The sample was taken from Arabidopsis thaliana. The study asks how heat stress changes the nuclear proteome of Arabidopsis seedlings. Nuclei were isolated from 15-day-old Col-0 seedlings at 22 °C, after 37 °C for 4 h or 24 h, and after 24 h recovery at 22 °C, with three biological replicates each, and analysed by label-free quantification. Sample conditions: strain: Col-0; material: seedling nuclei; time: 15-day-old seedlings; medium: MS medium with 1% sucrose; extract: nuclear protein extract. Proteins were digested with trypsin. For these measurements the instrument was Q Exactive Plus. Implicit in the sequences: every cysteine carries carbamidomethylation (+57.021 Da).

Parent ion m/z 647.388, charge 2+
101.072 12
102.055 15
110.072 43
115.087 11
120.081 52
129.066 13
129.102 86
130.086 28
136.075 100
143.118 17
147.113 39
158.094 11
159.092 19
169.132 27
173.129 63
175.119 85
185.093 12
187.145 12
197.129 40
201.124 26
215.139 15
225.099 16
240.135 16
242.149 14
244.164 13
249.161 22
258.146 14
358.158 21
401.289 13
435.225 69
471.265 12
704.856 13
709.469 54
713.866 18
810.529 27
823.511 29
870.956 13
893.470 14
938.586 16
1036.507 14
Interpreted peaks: 102.055 -> imm. E | 143.118 -> a2 | 158.094 -> y1-17 | 175.119 -> y1 | 240.135 -> b3-18 | 258.146 -> b3 | 401.289 -> y3 | 471.265 -> b5 | 823.511 -> y7 | 893.470 -> b9
Peptide call: GLSGRPVPEILR
ID confidence: 90%
Alternatives: none found
Modified residues: none | Formula: C57H100N18O16 | Calculated monoisotopic mass: 1292.7565 Da | Bond coverage: 4 of 11 | Measured neutral mass: 1292.761 Da